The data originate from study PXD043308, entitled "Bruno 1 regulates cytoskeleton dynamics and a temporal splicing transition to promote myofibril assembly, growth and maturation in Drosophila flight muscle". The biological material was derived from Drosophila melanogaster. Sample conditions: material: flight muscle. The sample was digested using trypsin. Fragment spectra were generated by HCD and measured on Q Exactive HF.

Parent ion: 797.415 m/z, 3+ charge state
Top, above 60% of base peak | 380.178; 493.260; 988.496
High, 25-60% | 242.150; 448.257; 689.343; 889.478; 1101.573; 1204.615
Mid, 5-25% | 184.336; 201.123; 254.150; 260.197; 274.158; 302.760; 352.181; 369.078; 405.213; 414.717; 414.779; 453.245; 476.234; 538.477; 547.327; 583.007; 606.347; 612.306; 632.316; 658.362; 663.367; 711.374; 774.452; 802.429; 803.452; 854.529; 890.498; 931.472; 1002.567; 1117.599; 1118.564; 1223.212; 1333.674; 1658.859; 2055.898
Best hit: IQYPGVAQSIESDIDNLVGMLK (0.99)
Modified residues: none | Monoisotopic mass: 2389.2199 Da | Matched intensity: 39% | Bonds covered: 12 of 21 | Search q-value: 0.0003 | Source protein: Coenzyme Q8 (Coq8, Q9VYI6) | Protein's organism: Drosophila melanogaster
Identified fragments:
ion	m/z
y2+	260.197
y4+	448.257
y5+	547.327
y7+	774.452
y8+	889.478
y9+	1002.567
y10+	1117.599
y11+	1204.615
y12+	1333.674
b2+	242.150
b3+	405.213
b6+	658.362
b7-H2O+	711.374
int PGV	254.150
int PGVAQ	453.245